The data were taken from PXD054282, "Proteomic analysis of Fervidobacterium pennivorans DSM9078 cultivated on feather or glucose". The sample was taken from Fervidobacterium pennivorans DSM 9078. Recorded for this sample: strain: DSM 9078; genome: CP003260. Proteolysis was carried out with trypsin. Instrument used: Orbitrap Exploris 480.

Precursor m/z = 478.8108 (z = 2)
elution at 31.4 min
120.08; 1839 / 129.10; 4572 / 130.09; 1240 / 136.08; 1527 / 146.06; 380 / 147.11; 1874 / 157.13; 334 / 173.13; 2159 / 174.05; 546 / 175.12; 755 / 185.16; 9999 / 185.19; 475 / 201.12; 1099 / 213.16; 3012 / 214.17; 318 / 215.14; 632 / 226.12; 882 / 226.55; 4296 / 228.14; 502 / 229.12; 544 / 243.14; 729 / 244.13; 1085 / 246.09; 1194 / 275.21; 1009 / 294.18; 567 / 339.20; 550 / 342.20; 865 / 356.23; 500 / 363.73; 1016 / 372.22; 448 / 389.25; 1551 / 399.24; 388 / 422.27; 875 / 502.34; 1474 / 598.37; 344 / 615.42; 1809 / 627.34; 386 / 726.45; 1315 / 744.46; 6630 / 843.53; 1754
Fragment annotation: y1 +K (147.11); y2 +K (275.21); y3 +N (389.25); y4 +L (502.34); y5 +L (615.42); y6 +E (744.46); y7 +V (843.53); y7++ (422.27); b2 +LV (213.16); b3 +E (342.20); y1-H2O (129.10); y1-NH3 (130.09); y3-NH3 (372.22); y6-H2O (726.45); y6-H2O++ (363.73); a2 (185.16); int(VE-CO) (201.12); int(LN) (228.14); int(VE) (229.12)
Leading candidate: LVELLNKK
How sure: very strong, 99%
Other candidates: nothing close
Modified residues: none
Chemical formula: C44H81N11O12
Theoretical neutral mass: 955.6066 Da
Error: +0.4 ppm
Explained intensity: 68%
Bond coverage: 7 of 7
Residues whose order the peaks leave open: none